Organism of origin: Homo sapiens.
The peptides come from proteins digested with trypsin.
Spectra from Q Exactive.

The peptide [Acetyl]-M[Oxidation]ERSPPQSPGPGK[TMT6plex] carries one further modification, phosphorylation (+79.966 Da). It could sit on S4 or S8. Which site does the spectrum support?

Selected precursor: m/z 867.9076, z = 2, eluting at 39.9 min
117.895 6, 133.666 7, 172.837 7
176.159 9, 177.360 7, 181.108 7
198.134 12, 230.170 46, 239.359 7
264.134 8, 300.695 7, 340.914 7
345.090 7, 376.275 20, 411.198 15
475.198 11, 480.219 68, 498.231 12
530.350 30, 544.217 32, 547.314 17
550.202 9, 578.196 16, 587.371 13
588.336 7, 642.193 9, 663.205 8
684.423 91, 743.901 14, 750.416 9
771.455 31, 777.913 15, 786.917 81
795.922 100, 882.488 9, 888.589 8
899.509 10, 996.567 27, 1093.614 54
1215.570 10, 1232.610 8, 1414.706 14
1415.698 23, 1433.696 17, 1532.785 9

The location is S4: [Acetyl]-M[Oxidation]ERS[Phospho]PPQSPGPGK[TMT6plex]. y6 at 771.455, y8 at 996.567 and y9 at 1093.614: consistent with S4, not with S8.

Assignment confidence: firm
Annotation: 230.170: cleaved tag; 376.275: y1; 411.198: b3-CH4SO; 475.198: b3; 530.350: y3; 544.217: b4-H3PO4; 547.314: y9(2+); 550.202: internal ERS[Phospho]P; 578.196: b4-CH4SO; 587.371: y4; 642.193: b4; 684.423: y5; 771.455: y6; 882.488: y7-NH3; 899.509: y7; 996.567: y8; 1093.614: y9